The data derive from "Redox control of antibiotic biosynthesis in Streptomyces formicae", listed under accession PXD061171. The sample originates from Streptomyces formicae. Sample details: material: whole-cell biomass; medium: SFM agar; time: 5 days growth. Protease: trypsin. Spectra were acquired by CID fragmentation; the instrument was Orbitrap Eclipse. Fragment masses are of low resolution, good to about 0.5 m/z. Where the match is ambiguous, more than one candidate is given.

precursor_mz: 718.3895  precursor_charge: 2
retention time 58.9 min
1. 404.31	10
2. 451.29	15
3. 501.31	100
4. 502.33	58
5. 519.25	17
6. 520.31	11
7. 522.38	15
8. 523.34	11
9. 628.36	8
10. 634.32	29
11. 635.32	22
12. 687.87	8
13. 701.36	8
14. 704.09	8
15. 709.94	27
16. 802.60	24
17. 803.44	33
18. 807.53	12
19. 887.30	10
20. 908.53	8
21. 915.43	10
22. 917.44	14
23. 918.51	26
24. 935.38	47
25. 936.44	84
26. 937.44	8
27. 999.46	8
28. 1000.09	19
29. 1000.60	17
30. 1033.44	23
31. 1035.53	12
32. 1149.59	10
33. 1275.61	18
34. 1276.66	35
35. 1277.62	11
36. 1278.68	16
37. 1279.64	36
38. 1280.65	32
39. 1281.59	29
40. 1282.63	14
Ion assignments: {"404.31": "b1", "501.31": "y5", "519.25": "b2", "634.32": "b3", "917.44": "y9 or b6-18", "935.38": "b6"}
Sequence: [TMTpro]-VDDSVDVGGLR
ID confidence: 90%
Mods: a TMTpro tag on the N-terminus
Molecular formula: C54[13C]7H103N15[15N]2O22
Mass error: +0.4 ppm
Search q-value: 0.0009
Protein match: glucarate dehydratase (KY5_2660c, A0A291Q806)
Position in protein: 95-105
Taxon: Streptomyces formicae
Observed mass: 1434.764 Da